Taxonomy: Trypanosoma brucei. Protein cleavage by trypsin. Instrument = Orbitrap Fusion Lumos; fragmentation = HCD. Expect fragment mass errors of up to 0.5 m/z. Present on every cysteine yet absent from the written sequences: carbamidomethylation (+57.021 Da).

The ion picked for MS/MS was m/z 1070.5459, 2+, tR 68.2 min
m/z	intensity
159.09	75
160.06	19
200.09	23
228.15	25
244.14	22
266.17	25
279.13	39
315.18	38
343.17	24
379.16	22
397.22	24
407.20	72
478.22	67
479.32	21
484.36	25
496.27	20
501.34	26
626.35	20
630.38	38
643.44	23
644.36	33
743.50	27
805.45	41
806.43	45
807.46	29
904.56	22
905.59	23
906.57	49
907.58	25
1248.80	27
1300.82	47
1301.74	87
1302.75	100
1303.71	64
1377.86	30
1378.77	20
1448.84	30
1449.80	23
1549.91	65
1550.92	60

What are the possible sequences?
* YDQAITAENEVYIEQLLK: 99%

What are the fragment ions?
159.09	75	n/a
160.06	19	n/a
200.09	23	n/a
228.15	25	n/a
244.14	22	n/a
266.17	25	n/a
279.13	39	b(2)
315.18	38	n/a
343.17	24	n/a
379.16	22	a(3)
397.22	24	n/a
407.20	72	b(3)
478.22	67	b(4)
479.32	21	b(4)+i
484.36	25	y(4)-17
496.27	20	n/a
501.34	26	y(4)
626.35	20	n/a
630.38	38	y(5)
643.44	23	n/a
644.36	33	n/a
743.50	27	y(6)
805.45	41	n/a
806.43	45	n/a
807.46	29	n/a
904.56	22	n/a
905.59	23	n/a
906.57	49	y(7)
907.58	25	y(7)+i
1248.80	27	y(10)
1300.82	47	n/a
1301.74	87	n/a
1302.75	100	n/a
1303.71	64	n/a
1377.86	30	y(11)
1378.77	20	y(11)+i
1448.84	30	y(12)
1449.80	23	y(12)+i
1549.91	65	y(13)
1550.92	60	y(13)+i

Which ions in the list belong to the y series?
y4, y5, y6, y7, y10, y11, y12 and y13.

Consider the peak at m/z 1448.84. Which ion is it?
m/z 1448.84 corresponds to y(12), i.e. the last 12 residues (AENEVYIEQLLK), charge 1+.

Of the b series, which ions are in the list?
b2, b3 and b4.

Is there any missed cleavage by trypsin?
No missed cleavages.